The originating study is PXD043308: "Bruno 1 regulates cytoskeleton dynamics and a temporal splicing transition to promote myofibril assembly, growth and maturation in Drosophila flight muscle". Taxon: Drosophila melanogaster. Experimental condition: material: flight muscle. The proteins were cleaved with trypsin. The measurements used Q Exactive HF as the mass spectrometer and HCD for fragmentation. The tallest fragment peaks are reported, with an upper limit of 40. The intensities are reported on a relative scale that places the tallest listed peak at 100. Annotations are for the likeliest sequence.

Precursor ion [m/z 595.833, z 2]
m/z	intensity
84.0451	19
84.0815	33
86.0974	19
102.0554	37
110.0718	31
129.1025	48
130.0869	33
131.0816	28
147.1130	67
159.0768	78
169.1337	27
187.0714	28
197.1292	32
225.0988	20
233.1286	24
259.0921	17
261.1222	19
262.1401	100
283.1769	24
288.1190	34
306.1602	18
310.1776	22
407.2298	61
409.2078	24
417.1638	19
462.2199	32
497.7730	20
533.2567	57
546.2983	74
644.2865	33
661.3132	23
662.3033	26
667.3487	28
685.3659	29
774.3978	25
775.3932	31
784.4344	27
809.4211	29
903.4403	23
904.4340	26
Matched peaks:
m/z 147.1130: y1 +K
m/z 310.1776: y2 +Y
m/z 407.2298: y3 +P
m/z 667.3487: y5 +PY
m/z 809.4211: y7 +AA
m/z 497.7730: y8++ +K[Carbamidomethyl]
m/z 546.2983: y9++ +P
m/z 197.1292: b2 +VP
m/z 784.4344: b7
m/z 129.1025: y1-H2O
m/z 130.0869: y1-NH3
m/z 169.1337: a2
m/z 685.3659: PK[Carbamidomethyl]AAPY internal
m/z 84.0815: imm. K-NH3
What it could be:
- VPK[Carbamidomethyl]AAPYPYK, probability 90%
Modified residues: carbamidomethylation on K3 | Calculated mass: 1189.6495 Da | Explained intensity: 39% | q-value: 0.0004 | Organism: Drosophila melanogaster | Neutral mass: 1189.651 Da